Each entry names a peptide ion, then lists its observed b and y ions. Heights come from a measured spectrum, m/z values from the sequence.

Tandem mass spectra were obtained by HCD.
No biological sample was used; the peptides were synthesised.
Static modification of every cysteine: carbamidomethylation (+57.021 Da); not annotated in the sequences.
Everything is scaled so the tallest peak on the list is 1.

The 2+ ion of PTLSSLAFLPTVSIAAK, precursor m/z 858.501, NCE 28
147.11:0.191 = y1
199.11:0.235 = b2
289.19:0.140 = y3
312.19:0.160 = b3
399.22:0.224 = b4
486.26:0.130 = b5
489.30:0.142 = y5
599.34:0.154 = b6
786.47:1.000 = y8
817.45:0.135 = b8
899.56:0.457 = y9
930.53:0.170 = b9
1046.62:0.784 = y10
1117.66:0.666 = y11
1230.75:0.159 = y12
1404.81:0.207 = y14

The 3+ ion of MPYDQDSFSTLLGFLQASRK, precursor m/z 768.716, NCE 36
147.11:0.106 = y1
229.10:0.051 = b2
303.21:0.028 = y2
351.72:0.050 = y6++
390.25:0.061 = y3
392.16:0.071 = b3
425.25:0.029 = y7++
453.76:0.054 = y8++
461.28:0.175 = y4
507.19:0.039 = b4
510.30:0.056 = y9++
589.34:0.365 = y5
635.25:0.047 = b5
702.43:0.318 = y6
750.28:0.106 = b6
837.31:0.140 = b7
849.49:0.233 = y7
906.52:1.000 = y8
984.38:0.061 = b8
1019.60:0.417 = y9
1132.68:0.131 = y10
1172.46:0.037 = b10
1233.73:0.048 = y11
1320.76:0.081 = y12
1467.83:0.033 = y13

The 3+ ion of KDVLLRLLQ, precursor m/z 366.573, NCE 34
147.08:0.442 = y1
244.13:0.240 = b2
260.16:0.057 = y2
343.20:0.412 = b3
363.24:1.000 = b6++
419.78:0.206 = b7++
456.28:0.134 = b4
476.32:0.047 = b8++
529.35:0.144 = y4
569.37:0.073 = b5
642.43:0.090 = y5
725.47:0.137 = b6
838.55:0.097 = b7

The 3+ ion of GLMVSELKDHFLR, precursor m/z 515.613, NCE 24
171.11:0.171 = b2
175.12:0.030 = y1
286.67:0.010 = y4++
288.20:0.011 = y2
302.15:0.128 = b3
401.22:0.027 = b4
408.23:0.018 = y6++
435.27:0.019 = y3
464.77:0.048 = y7++
488.25:0.013 = b5
529.29:0.053 = y8++
572.33:0.039 = y4
572.81:0.635 = y9++
617.30:0.009 = b6
622.34:0.664 = y10++
687.36:0.030 = y5
687.86:1.000 = y11++
815.45:0.020 = y6
928.54:0.018 = y7
1144.61:0.011 = y9

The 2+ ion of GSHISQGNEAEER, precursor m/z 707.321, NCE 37
175.12:0.159 = y1
282.12:0.862 = b3
304.16:0.165 = y2
395.20:0.095 = b4
433.20:0.030 = y3
482.24:0.031 = b5
504.24:0.092 = y4
633.28:0.032 = y5
635.29:0.069 = y11++
747.33:0.034 = y6
804.35:0.236 = y7
932.41:0.126 = y8
1019.44:1.000 = y9
1132.52:0.350 = y10

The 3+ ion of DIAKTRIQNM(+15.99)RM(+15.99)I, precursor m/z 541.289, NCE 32
132.10:0.010 = y1
229.12:0.372 = b2
279.14:0.016 = y2
300.16:0.050 = b3
343.20:0.024 = b6++
399.75:0.012 = b7++
435.24:0.012 = y3
463.77:0.014 = b8++
529.30:0.005 = b5
547.28:0.025 = y8++
582.27:0.005 = y4
597.81:0.255 = y9++
661.86:0.350 = y10++
672.36:0.009 = b11++
696.32:0.012 = y5
697.37:1.000 = y11++
753.92:0.005 = y12++
824.38:0.005 = y6

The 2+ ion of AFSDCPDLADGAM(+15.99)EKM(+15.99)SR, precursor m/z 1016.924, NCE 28
219.11:0.114 = b2
262.15:0.145 = y2
306.14:0.103 = b3
409.19:0.100 = y3
421.17:0.154 = b4
537.28:0.181 = y4
581.20:0.380 = b5
726.83:0.738 = y13++
793.28:0.163 = b7
806.84:1.000 = y14++
864.36:0.375 = y15++
884.40:0.106 = y7
906.37:0.189 = b8
907.87:0.663 = y16++
941.42:0.871 = y8
977.40:0.363 = b9
1056.44:0.407 = y9
1092.43:0.611 = b10
1127.48:0.464 = y10
1240.57:0.191 = y11
1452.65:0.241 = y13

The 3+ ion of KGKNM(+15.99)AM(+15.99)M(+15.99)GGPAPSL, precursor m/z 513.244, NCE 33
132.10:0.503 = y1
186.12:0.035 = b2
219.13:0.290 = y2
314.22:0.027 = b3
316.19:0.935 = y3
387.22:0.009 = y4
397.19:0.016 = b7++
428.26:0.009 = b4
499.22:0.034 = b9++
527.73:0.677 = b10++
576.25:0.141 = b11++
611.77:1.000 = b12++
646.33:0.029 = b6
660.30:0.014 = b13++
703.81:0.073 = b14++
793.37:0.023 = b7
940.40:0.010 = b8
1054.45:0.041 = b10
1222.54:0.009 = b12

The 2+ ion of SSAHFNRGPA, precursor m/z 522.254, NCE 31
175.07:0.064 = b2
187.11:0.080 = y2
244.13:0.040 = y3
383.17:0.140 = b4
399.70:0.945 = y7++
400.69:0.020 = b7++
429.20:0.052 = b8++
435.22:0.232 = y8++
477.73:0.035 = b9++
478.74:0.117 = y9++
514.27:0.323 = y5
530.24:0.053 = b5
644.28:0.029 = b6
661.34:1.000 = y6
798.40:0.259 = y7
800.38:0.021 = b7
857.40:0.040 = b8
869.44:0.120 = y8

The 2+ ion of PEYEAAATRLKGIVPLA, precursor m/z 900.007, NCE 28
203.14:0.050 = y2
227.10:0.139 = b2
300.19:1.000 = y3
390.17:0.069 = b3
399.26:0.194 = y4
519.21:0.087 = b4
590.25:0.074 = b5
615.83:0.030 = b11++
644.34:0.047 = b12++
661.28:0.035 = b6
700.88:0.161 = b13++
732.32:0.029 = b7
750.41:0.727 = b14++
786.96:0.068 = y15++
798.94:0.096 = b15++
855.48:0.219 = b16++
989.47:0.045 = b9
1067.69:0.063 = y10
1102.55:0.034 = b10
1138.73:0.057 = y11
1209.77:0.052 = y12
1230.65:0.095 = b11
1280.80:0.056 = y13
1400.75:0.147 = b13
1499.82:0.549 = b14

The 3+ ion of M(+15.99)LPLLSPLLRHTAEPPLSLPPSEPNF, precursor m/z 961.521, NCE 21
261.13:0.191 = b2
280.13:0.037 = y2
377.18:0.853 = y3
471.26:0.033 = b4
506.22:0.032 = y4
584.35:0.040 = b5
671.38:0.027 = b6
690.31:0.043 = y6
787.36:1.000 = y7
794.95:0.068 = b14++
900.45:0.062 = y8
944.98:0.023 = y17++
987.48:0.042 = y9
992.06:0.064 = b18++
1048.60:0.666 = b19++
1097.13:0.049 = b20++
1150.11:0.026 = y21++
1189.17:0.034 = b22++
1253.69:0.385 = b23++
1294.67:0.039 = y12
1311.72:0.122 = y24++
1588.89:0.049 = b14

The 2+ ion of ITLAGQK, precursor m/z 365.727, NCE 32
147.11:0.312 = y1
215.14:0.533 = b2
258.66:0.013 = y5++
275.17:0.155 = y2
332.19:0.784 = y3
403.23:1.000 = y4
516.31:0.757 = y5
617.36:0.693 = y6

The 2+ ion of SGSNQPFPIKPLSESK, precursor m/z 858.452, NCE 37
145.06:0.125 = b2
147.11:0.083 = y1
232.09:0.097 = b3
234.14:0.230 = y2
346.14:0.190 = b4
450.22:0.205 = y4
474.19:0.148 = b5
499.80:0.053 = y9++
563.30:0.052 = y5
571.25:0.026 = b6
573.33:0.012 = y10++
621.86:0.007 = y11++
660.36:1.000 = y6
677.36:0.049 = b13++
718.32:0.030 = b7
788.45:0.224 = y7
901.54:0.029 = y8
928.45:0.010 = b9
998.59:0.339 = y9
1145.66:0.053 = y10
1242.71:0.197 = y11
1353.72:0.026 = b13
1482.76:0.011 = b14